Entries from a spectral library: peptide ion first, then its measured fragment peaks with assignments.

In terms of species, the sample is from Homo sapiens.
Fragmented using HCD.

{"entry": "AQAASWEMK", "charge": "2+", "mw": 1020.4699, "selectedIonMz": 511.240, "mz_array": [111.044, 129.054, 129.102, 130.086, 147.065, 147.112, 155.081, 159.091, 166.049, 172.107, 175.118, 180.112, 181.096, 183.076, 185.165, 199.180, 200.102, 208.107, 209.092, 226.117, 227.101, 227.175, 242.149, 254.112, 255.144, 271.139, 272.170, 274.118, 278.152, 285.154, 298.138, 313.023, 316.128, 327.143, 333.681, 343.208, 355.233, 388.704, 389.201, 395.192, 403.159, 407.194, 413.190, 466.718, 472.249, 474.196, 494.217, 509.213, 517.241, 527.222, 545.232, 569.302, 582.359, 593.274, 649.336, 666.354, 676.273, 680.303, 751.341, 777.387, 794.413, 804.361, 822.378, 933.407], "intensity_array": [4, 5, 7, 2, 2, 7, 3, 4, 12, 3, 2, 1, 4, 24, 2, 24, 40, 5, 6, 3, 3, 14, 4, 3, 2, 12, 6, 4, 13, 15, 3, 2, 3, 1, 23, 11, 6, 16, 7, 1, 5, 6, 1, 8, 4, 4, 4, 2, 1, 5, 5, 27, 5, 9, 4, 100, 2, 15, 24, 8, 13, 2, 75, 14], "label": ["", "", "y1-H2O", "y1-NH3", "", "y1", "", "imm W", "", "a2", "", "", "", "b2-NH3", "", "", "b2", "", "", "", "", "", "", "b3-NH3", "", "b3", "", "internal SW", "y2", "", "", "", "internal WE", "", "", "", "", "", "", "", "internal SWE", "y3", "", "y8-H2O++", "", "internal ASWE", "", "", "", "", "", "", "", "y4", "", "", "", "y5", "y6", "", "", "y7-H2O", "y7", "y8-NH3"]}
Conf.: high

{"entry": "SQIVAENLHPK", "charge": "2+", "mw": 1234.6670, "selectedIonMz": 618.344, "mz_array": [110.073, 120.083, 120.954, 130.067, 130.244, 181.063, 199.073, 216.100, 234.126, 235.121, 244.168, 270.910, 329.184, 381.227, 386.607, 537.286, 542.490, 565.279, 608.361, 636.356, 664.353, 737.407, 761.833, 762.430, 777.430, 798.441, 808.437, 907.508, 1020.592], "intensity_array": [7, 9, 2, 6, 2, 6, 6, 100, 5, 4, 18, 4, 35, 9, 4, 6, 4, 8, 6, 5, 7, 7, 5, 4, 6, 5, 45, 61, 39], "label": ["imm H", "", "", "", "", "", "b2-NH3", "b2", "", "internal HP", "y2", "", "b3", "y3", "", "", "", "", "y5", "", "", "y6", "", "", "", "", "y7", "y8", "y9"]}
Conf.: high

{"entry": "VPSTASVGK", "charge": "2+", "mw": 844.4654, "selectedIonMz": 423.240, "mz_array": [129.103, 130.087, 139.087, 139.098, 144.204, 147.113, 151.526, 157.097, 167.118, 169.134, 185.093, 186.124, 197.129, 204.134, 242.112, 272.658, 303.204, 329.146, 355.695, 373.706, 390.236, 410.206, 428.218, 452.354, 461.272, 467.219, 525.266, 562.318, 572.322, 610.870, 631.342, 649.351, 746.406], "intensity_array": [19, 5, 5, 3, 3, 4, 3, 19, 6, 18, 18, 5, 7, 22, 4, 10, 8, 4, 8, 87, 9, 6, 7, 5, 22, 5, 9, 49, 5, 5, 7, 100, 34], "label": ["y1-H2O", "y1-NH3", "", "", "", "y1", "", "internal VG", "", "a2", "internal PS", "y2-H2O", "b2", "y2", "", "y6-H2O++", "y3", "", "", "y8++", "y4", "", "", "", "y5", "", "b6-H2O", "y6", "", "", "y7-H2O", "y7", "y8"]}
Conf.: high